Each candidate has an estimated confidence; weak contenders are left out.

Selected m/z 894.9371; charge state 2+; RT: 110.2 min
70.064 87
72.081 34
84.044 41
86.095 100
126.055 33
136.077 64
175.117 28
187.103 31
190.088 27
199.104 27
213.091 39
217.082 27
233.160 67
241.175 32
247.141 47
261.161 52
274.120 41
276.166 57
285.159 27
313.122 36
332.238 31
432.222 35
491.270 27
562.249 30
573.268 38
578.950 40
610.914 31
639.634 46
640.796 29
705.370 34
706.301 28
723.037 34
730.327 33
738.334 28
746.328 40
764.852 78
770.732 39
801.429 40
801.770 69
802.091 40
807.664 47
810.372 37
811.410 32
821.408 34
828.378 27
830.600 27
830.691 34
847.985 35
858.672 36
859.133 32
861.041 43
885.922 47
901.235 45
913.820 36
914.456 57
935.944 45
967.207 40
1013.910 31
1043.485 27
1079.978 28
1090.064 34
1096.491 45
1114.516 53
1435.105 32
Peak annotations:
- y1 +R, 175.117
- y6, 730.327
- y8 +AI, 914.456
- y9 +E, 1043.485
- y10 +A, 1114.516
- y14 2+, 764.852
- y15 2+ +I, 821.408
- b2 +FI, 261.161
- b5 +GDE, 562.249
- prec-H2O 2+, 885.922
- imm E-H2O, 84.044
- imm L/I, 86.095
Top hit: FIGDEIAEAIMDATHR, near certain
Modified residues: none
Share of listed intensity explained: 23%
Backbone bonds with an ion: 8 of 15
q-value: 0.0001
Protein match: Serine protein kinase (prkA, I3R8E9)
Neutral mass: 1787.860 Da
Order not fixed by the main ion series: G3-E5, A9-I10, M11-H15

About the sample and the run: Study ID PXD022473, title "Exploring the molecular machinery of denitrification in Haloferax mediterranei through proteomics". Species of origin: Haloferax mediterranei ATCC 33500. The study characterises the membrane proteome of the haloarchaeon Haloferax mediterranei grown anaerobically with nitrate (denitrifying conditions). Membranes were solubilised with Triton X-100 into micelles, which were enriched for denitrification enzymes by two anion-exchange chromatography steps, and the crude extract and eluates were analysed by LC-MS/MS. The protease here was trypsin. The fragmentation method was CID.